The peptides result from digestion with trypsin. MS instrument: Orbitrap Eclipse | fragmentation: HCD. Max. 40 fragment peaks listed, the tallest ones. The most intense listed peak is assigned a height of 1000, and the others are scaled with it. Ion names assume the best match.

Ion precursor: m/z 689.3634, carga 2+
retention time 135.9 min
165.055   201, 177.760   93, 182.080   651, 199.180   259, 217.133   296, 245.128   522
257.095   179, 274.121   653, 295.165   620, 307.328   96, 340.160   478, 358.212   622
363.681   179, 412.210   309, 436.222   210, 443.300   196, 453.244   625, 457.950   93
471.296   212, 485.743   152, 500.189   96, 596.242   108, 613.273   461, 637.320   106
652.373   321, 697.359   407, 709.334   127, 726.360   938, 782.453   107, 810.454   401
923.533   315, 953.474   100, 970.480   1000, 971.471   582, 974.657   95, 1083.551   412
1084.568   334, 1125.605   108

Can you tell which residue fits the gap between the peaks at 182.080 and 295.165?
The gap amounts to 113.085; the matching residue is leucine or isoleucine (L/I) at residue mass 113.084.

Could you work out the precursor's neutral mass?
1376.712 Da = 2 × (m/z − 1.00728).

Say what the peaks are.
y1 +Y = 182.08; y2 +L = 295.17; y5 +PFL = 652.37; b2 +LC[Carbamidomethyl] = 274.12; b6 = 613.27; b7 +L = 726.36; b9 +PF = 970.48; b10 +L = 1083.55; b6-NH3 = 596.24; b7-NH3 = 709.33; int. PF-CO = 217.13; int. PF = 245.13; int. PGGQ = 340.16; int. LPF = 358.21; int. PGGQL = 453.24; int. LPFL = 471.30

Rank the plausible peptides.
LC[Carbamidomethyl]PGGQLPFLLY
Assignment confidence: 99%
Other candidates: nothing close

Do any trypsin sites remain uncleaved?
Count: 0.

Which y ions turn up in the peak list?
y1, y2 and y5.

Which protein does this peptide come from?
Chloride intracellular channel protein (LOC100762137, A0A9J7HFZ6), residues 135 to 146 (shared; other genes: 2).

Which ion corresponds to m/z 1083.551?
m/z 1083.551 = b10; the first 10 residues (LCPGGQLPFL), charge 1+.